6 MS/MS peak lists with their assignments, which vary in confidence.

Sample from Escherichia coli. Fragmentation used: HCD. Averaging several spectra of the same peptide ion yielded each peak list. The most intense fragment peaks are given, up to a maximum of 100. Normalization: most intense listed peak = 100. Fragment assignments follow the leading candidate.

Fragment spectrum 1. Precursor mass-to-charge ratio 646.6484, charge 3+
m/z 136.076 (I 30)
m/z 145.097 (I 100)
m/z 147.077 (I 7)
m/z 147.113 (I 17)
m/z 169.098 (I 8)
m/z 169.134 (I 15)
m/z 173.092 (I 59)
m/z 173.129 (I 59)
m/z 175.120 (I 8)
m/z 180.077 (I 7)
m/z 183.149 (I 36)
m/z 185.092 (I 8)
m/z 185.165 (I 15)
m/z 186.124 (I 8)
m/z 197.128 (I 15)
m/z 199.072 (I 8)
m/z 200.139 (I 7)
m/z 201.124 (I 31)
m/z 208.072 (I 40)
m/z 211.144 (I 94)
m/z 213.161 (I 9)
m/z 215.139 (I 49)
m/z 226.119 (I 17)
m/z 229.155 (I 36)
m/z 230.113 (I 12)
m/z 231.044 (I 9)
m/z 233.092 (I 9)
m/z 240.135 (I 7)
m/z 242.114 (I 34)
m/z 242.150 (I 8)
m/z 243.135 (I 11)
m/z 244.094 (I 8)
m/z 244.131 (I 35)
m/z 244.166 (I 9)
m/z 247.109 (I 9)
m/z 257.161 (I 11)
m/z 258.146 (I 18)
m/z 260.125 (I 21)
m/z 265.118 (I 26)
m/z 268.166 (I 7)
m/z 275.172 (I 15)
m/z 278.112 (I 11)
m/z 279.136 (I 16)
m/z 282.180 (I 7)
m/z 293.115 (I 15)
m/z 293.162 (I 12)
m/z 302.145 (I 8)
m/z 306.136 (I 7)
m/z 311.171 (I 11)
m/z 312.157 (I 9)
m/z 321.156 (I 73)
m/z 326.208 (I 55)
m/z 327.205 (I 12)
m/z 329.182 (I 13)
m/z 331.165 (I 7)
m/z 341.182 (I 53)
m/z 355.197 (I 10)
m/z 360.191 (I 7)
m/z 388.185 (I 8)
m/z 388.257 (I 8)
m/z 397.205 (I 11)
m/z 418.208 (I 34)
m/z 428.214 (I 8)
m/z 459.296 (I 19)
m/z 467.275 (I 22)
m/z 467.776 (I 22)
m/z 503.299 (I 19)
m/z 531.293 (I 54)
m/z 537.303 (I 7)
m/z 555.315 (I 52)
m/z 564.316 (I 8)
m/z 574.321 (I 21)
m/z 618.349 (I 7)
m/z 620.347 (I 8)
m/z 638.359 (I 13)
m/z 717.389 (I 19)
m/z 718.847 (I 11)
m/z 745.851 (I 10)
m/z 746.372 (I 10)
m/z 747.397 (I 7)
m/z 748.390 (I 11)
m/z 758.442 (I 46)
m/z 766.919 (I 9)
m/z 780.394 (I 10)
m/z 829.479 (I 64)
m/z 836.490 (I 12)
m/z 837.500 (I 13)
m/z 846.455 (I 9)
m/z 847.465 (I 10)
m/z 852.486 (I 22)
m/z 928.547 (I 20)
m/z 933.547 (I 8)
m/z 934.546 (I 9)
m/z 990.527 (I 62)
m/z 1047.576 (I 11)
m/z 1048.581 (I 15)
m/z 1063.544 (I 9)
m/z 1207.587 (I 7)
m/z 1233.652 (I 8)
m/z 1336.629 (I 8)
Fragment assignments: 145.10 is a2 | 829.48 is y8 | 173.09 is b2 | 758.44 is y7 | 242.11 is b3-18 | 260.13 is b3 | 574.32 is y5 | 928.55 is y9 | 459.30 is y4 | 258.15 is y2-17 | 147.11 is y1 | 275.17 is y2 | 230.11 is int. TGA | 257.16 is y2-18 | 355.20 is b4-18 | 428.21 is int. DALQ | 388.26 is y3 | 1336.63 is y10
Proposed peptide: TASITGAC[Glutathione]VALADALQK - 99%
Mods: glutathionylation on C8
Formula: C79H136N22O30S2

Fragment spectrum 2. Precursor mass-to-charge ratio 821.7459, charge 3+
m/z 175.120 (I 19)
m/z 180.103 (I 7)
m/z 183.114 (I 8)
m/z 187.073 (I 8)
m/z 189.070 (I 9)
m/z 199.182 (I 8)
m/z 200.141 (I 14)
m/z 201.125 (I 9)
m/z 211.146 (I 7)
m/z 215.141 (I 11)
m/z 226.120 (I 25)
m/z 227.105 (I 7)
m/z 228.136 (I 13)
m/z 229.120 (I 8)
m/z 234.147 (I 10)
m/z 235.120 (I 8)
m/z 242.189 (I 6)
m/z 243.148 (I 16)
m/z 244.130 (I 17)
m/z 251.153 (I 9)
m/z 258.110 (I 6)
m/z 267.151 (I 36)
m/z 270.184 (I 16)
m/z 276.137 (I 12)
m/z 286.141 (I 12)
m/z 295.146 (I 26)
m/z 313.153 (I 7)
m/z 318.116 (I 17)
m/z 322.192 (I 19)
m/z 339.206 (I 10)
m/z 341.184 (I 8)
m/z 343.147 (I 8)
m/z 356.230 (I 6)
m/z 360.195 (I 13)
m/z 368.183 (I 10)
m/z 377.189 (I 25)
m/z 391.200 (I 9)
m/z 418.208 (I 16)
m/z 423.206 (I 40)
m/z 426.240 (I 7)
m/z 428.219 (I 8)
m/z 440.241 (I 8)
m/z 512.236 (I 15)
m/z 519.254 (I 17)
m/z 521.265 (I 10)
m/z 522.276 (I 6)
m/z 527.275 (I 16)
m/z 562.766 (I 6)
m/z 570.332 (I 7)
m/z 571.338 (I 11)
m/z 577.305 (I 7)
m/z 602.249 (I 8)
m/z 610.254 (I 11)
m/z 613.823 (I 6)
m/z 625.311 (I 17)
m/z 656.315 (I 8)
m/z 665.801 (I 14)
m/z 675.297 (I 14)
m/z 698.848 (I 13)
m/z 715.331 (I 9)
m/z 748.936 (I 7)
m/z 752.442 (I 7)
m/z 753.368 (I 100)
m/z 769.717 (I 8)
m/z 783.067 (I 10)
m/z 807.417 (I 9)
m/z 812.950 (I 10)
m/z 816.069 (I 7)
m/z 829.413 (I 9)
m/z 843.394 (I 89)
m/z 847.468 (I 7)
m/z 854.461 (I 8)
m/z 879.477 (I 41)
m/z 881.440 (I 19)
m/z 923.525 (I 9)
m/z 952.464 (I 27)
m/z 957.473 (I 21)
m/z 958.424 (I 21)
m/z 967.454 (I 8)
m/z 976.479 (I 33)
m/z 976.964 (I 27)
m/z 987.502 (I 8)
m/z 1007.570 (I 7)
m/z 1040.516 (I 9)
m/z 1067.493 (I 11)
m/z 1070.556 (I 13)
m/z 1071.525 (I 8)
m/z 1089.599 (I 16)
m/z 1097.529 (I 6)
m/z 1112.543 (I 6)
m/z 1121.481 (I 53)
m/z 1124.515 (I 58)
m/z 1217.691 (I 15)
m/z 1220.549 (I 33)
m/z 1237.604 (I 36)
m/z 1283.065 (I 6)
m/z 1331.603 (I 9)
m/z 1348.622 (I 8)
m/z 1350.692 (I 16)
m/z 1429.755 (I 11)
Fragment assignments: 753.37 is y7 | 1124.52 is y11 | 1237.60 is y12 | 952.46 is y9 | 377.19 is y7^2 | 175.12 is y1 | 881.44 is y8 | 519.25 is y5 | 270.18 is b2 | 418.21 is y4 | 1350.69 is y13 | 286.14 is int. LGD | 1067.49 is y10 | 368.18 is y7-18^2 | 1040.52 is y19^2 | 715.33 is int. PMNMQL | 656.32 is y6 | 769.72 is y21^3 | 854.46 is b7 | 602.25 is int. PMNMQ | 343.15 is int. PMN | 816.07 is parent-17^3 | 1097.53 is y20^2 | 356.23 is a3 | 613.82 is b10^2 | 562.77 is y11^2 | 242.19 is a2
Proposed peptide: [Carbamyl]-ILNKPMNMQLLGDAQPHTGGER - 99%
Mods: carbamylation on the N-terminus
Formula: C103H171N33O33S2

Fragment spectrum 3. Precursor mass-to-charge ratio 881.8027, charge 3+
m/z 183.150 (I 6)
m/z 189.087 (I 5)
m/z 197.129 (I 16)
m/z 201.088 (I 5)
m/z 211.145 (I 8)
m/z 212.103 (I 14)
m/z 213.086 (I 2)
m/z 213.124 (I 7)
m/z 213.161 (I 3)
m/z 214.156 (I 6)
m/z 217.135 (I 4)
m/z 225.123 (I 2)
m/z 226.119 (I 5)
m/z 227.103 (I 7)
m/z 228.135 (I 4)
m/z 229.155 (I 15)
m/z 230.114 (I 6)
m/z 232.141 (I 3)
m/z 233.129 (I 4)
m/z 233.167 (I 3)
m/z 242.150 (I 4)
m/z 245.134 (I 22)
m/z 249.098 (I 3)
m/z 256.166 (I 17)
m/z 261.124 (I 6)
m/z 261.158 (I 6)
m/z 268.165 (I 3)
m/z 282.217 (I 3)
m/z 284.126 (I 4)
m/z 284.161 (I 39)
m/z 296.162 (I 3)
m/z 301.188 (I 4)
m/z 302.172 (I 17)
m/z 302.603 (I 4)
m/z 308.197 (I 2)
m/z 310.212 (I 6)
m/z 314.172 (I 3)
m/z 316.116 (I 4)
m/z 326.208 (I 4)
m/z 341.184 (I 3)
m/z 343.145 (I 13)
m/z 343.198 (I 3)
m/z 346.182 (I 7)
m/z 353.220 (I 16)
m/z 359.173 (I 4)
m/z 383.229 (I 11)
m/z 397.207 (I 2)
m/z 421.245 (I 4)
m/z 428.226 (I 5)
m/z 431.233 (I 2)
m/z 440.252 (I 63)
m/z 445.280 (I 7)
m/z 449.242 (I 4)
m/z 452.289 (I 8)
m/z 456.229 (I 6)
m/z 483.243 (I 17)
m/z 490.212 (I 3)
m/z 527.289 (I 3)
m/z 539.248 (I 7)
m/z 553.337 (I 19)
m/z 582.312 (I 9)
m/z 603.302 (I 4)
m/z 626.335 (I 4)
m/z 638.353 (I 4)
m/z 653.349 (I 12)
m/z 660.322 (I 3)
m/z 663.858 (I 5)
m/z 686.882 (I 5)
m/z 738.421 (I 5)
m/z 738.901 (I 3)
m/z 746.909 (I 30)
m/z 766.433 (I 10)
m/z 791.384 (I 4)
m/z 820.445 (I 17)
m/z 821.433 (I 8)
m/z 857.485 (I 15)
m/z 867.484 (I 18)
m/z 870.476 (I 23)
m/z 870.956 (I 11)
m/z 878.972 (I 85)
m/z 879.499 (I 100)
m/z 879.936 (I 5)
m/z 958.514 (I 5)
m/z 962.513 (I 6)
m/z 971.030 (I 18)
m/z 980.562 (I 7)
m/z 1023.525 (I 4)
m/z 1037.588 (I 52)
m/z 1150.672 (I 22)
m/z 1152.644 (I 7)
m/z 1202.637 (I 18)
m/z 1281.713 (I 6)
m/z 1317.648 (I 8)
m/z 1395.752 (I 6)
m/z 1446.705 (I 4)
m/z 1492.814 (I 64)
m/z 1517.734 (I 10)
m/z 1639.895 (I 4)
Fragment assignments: 1492.81 is y14 | 1037.59 is y10 | 284.16 is int. STI-18 | 746.91 is y14^2 | 1150.67 is y11 | 867.48 is y8 | 971.03 is y18^2 | 302.17 is int. STI | 483.24 is y4 | 820.45 is y15^2 | 343.15 is int. PNM | 653.35 is y6 | 766.43 is y7 | 582.31 is y5 | 980.56 is y9 | 346.18 is y3 | 456.23 is int. PNMI | 1281.71 is y12 | 1395.75 is y13 | 962.51 is y18-17^2 | 449.24 is int. STIF | 1639.90 is y15 | 359.17 is int. FPN | 626.34 is int. PNMIGL | 232.14 is y2 | 490.21 is int. FPNM
Proposed peptide: TW[Oxidation]SRRSTIFPNMIGLTIAVHNGR - 99%
Mods: oxidation on W2
Formula: C116H187N37O32S

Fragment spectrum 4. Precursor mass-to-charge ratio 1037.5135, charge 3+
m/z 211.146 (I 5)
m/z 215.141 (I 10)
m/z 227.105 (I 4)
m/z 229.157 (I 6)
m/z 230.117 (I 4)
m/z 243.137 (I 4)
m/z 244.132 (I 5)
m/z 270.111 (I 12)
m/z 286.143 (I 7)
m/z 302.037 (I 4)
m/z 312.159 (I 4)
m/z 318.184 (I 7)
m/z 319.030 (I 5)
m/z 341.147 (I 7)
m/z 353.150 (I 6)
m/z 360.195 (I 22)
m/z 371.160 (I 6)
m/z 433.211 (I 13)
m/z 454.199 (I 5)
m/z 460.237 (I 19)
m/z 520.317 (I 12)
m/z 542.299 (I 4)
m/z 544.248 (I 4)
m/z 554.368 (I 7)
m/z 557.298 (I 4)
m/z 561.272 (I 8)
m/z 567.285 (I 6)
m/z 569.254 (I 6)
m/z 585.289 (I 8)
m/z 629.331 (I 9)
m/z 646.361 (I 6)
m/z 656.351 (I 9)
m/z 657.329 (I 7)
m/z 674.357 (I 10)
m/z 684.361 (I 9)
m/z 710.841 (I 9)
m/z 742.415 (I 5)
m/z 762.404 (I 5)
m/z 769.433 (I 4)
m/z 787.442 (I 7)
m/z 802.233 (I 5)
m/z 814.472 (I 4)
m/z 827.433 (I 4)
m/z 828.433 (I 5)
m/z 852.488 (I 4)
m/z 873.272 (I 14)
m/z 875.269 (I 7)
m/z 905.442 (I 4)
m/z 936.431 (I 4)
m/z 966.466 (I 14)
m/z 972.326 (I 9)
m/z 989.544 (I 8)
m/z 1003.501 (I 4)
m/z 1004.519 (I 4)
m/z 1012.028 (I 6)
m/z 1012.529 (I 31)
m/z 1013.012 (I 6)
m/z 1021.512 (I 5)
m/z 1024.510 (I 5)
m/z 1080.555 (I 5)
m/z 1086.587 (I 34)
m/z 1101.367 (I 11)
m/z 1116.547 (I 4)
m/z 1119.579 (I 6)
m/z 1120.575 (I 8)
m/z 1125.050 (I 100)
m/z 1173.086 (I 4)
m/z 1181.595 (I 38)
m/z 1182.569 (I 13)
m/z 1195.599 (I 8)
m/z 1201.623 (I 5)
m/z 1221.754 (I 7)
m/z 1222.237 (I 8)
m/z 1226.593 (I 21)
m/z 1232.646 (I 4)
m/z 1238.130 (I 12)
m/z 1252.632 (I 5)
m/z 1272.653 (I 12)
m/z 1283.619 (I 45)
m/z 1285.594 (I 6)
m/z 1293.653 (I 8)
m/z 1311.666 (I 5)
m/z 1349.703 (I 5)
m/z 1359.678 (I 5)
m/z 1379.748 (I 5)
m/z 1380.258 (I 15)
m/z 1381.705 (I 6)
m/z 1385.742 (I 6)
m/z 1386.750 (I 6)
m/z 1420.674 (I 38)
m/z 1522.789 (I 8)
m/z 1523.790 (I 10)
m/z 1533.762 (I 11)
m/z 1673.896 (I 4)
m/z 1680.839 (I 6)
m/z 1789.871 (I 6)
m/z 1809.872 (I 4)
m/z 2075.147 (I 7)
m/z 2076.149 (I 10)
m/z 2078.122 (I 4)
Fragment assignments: 460.24 is y4 | 433.21 is b4 | 674.36 is b6 | 656.35 is b6-18 | 561.27 is b5 | 787.44 is b7 | 318.18 is b3 | 657.33 is b6-17 | 646.36 is a6 | 544.25 is b5-17 | 769.43 is b7-18
Proposed peptide: FGLDQLLPENVEFIH[Oxidation]GPGC[Carbamidomethyl]PVCVLPMGR - 35%; else FGLDQLLP[Oxidation]ENVEFIHGPGC[Carbamidomethyl]PVCVLPMGR - 25%; else FGLDQLLPENVEFIHGPGC[Carbamidomethyl]P[Oxidation]VCVLPMGR - 10%; else FGLDQLLPENVEFIHGP[Oxidation]GC[Carbamidomethyl]PVCVLPMGR - 10%
Same sequence; the site is what is uncertain.

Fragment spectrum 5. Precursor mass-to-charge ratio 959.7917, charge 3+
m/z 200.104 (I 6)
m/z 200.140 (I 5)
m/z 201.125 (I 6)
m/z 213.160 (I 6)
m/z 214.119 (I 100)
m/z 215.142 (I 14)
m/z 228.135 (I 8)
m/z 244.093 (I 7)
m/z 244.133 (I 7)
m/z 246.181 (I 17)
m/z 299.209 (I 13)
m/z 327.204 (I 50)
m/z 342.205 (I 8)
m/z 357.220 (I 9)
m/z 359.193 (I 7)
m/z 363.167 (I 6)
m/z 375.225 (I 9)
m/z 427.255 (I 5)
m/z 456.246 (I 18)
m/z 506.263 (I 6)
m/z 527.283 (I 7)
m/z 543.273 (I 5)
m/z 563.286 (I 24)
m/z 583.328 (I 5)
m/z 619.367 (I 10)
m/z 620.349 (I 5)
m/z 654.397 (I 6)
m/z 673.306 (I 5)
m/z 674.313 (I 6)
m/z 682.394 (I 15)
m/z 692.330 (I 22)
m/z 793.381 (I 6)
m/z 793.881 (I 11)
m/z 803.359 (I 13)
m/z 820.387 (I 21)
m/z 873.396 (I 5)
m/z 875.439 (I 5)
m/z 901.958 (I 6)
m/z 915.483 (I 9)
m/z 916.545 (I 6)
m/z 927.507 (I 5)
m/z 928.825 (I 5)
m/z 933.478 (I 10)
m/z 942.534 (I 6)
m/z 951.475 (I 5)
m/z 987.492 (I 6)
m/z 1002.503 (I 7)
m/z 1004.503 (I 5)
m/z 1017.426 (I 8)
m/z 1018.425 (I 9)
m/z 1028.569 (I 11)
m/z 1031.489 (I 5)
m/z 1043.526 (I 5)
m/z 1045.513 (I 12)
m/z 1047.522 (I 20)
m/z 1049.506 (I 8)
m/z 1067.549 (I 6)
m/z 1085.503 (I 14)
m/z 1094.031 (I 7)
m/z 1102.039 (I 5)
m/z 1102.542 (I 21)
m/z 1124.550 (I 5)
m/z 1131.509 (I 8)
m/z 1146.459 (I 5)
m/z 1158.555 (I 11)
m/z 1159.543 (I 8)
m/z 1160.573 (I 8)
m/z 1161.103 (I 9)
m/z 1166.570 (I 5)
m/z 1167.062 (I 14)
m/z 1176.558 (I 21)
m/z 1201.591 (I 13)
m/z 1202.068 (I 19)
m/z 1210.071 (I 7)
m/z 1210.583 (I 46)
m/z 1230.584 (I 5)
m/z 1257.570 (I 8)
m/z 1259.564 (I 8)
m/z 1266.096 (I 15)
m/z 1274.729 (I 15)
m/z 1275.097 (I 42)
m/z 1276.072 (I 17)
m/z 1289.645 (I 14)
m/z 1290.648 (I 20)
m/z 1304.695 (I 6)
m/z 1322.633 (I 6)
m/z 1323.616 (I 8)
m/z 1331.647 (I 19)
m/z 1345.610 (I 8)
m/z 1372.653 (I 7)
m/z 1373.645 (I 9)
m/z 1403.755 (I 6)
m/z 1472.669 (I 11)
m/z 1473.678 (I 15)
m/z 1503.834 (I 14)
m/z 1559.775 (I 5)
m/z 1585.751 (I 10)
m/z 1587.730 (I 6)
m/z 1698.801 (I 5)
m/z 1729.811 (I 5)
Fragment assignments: 563.29 is y5 | 692.33 is y6 | 1176.56 is y10 | 820.39 is y7 | 1290.65 is y11 M+1 | 1047.52 is y9 | 246.18 is y2 | 1289.65 is y11 | 803.36 is y7-17 | 1158.56 is y10-18 | 933.48 is y8 | 357.22 is y3-18 | 375.23 is y3 | 1159.54 is y10-17 | 1345.61 is y23-17^2 | 506.26 is y4
Proposed peptide: AVIESENSAERD[Methylthio]QLLENLQEGMEVK - 90%
Mods: methylthio (MMTS) blocking on D12
Formula: C118H197N33O46S2

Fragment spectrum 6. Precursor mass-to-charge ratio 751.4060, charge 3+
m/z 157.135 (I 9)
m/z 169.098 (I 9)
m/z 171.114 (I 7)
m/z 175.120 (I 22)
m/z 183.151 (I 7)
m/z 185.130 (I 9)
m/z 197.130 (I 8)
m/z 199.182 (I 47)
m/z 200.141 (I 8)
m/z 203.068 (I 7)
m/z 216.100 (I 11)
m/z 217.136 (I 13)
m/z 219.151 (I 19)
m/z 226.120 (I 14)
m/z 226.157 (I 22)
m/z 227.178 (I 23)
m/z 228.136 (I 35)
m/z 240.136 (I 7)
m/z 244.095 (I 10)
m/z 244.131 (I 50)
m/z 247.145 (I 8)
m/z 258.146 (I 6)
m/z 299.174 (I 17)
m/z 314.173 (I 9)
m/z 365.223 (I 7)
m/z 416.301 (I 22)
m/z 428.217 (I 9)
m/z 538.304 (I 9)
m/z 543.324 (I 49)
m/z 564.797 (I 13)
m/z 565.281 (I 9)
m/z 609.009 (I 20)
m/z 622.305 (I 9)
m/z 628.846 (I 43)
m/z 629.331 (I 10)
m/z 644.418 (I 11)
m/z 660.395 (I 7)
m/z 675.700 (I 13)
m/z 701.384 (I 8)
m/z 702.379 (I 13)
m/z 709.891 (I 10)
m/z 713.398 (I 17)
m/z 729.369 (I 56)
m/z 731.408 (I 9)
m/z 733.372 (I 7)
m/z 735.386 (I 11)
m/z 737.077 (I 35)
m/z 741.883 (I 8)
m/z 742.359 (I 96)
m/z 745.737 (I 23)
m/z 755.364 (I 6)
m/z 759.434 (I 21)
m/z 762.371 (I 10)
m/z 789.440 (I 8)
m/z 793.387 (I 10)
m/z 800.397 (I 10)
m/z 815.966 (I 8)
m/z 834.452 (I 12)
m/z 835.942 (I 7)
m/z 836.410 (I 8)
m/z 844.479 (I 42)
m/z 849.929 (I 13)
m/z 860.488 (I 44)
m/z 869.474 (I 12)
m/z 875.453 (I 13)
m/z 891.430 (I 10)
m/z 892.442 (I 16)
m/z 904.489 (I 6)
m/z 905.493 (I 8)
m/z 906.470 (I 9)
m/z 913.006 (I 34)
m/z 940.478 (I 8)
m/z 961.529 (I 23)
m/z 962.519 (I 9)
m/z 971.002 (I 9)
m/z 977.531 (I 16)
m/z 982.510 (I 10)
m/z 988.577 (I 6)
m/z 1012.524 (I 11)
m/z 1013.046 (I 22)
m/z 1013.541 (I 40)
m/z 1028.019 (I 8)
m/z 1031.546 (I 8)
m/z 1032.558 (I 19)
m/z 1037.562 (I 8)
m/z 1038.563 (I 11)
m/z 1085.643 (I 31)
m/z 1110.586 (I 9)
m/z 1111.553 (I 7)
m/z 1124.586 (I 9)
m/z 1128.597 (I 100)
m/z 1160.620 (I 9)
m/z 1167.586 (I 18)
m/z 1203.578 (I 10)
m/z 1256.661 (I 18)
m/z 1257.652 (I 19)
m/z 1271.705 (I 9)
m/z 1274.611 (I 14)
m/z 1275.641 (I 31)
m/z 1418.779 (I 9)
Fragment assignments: 543.32 is y9^2 | 860.49 is y7 | 844.48 is y15^2 | 1013.54 is y18^2 M+1 | 228.14 is b2 | 913.01 is y16^2 | 1085.64 is y9 | 745.74 is parent-17^3 | 1013.05 is y18^2 | 416.30 is y3 | 175.12 is y1 | 759.43 is y6 | 1167.59 is b11 | 299.17 is b3 | 713.40 is y19^3 | 977.53 is y17^2 | 675.70 is y18^3 | 834.45 is b8 | 644.42 is y5 | 735.39 is b7 | 709.89 is y12^2 | 428.22 is b4 | 622.31 is b6 | 565.28 is b5 | 1418.78 is y12 | 1271.71 is y11 | 314.17 is int. LAE | 200.14 is a2 | 701.38 is y12-17^2 | 815.97 is y14^2 | 988.58 is y8 | 904.49 is y16-17^2
Proposed peptide: [Carbamyl]-ALAEHGIVFGEPKTDIDKIR - 99%
Mods: carbamylation on the N-terminus
Formula: C100H162N28O31